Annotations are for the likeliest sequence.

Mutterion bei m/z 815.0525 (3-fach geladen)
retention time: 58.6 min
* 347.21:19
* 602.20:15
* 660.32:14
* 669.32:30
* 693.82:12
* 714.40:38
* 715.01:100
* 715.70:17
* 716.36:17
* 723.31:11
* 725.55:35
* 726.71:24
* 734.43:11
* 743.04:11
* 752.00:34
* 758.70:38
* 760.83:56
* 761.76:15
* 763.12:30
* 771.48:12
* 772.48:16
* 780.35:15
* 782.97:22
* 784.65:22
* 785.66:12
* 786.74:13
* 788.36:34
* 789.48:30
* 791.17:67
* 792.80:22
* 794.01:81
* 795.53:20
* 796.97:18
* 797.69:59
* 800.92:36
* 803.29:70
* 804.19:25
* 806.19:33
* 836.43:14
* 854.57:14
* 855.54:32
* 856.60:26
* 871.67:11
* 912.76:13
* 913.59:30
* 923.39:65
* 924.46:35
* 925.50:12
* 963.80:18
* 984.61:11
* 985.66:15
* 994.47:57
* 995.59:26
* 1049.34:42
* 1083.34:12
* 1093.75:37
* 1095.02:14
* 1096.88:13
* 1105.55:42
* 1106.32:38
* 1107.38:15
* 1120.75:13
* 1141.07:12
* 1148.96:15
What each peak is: 347.21 = y3 +ISK | 836.43 = y7 | 923.39 = y8 +S | 994.47 = y9 +A | 985.66 = y17(2+) | 1093.75 = y19(2+) +SE | 725.55 = b12(2+) | 760.83 = b13(2+) +A | 1049.34 = b18(2+) | 1105.55 = b19(2+) +I | 795.53 = b14-H2O(2+) | 716.36 = b6-NH3 or b12-H2O(2+) | 924.46 = y8+i | 995.59 = y9+i
Top hit: EKSEMKMEIDDLASNM[Oxidation]EVISK, secure
PTMs: oxidation on M16 | Formula: C100H171N25O39S3 | Error: +1.2 ppm | Share of listed intensity explained: 27% | Cleavages seen: 7 of 20 | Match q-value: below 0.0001 | Organism: Mus musculus | Neutral mass: 2442.136 Da

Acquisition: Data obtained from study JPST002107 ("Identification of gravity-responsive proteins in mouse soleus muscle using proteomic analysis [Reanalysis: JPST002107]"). The sample analysed here came from Mus musculus. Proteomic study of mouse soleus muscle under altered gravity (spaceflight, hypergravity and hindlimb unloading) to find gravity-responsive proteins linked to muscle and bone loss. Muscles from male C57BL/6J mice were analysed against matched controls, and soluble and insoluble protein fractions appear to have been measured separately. Experimental condition: strain: C57BL/6J; material: soleus muscle; treatment: hindlimb unloading. Digestion enzyme: trypsin. The mass spectrometer used for acquisition was LTQ Orbitrap Elite. The fragment scans are low resolution (about ±0.5 m/z).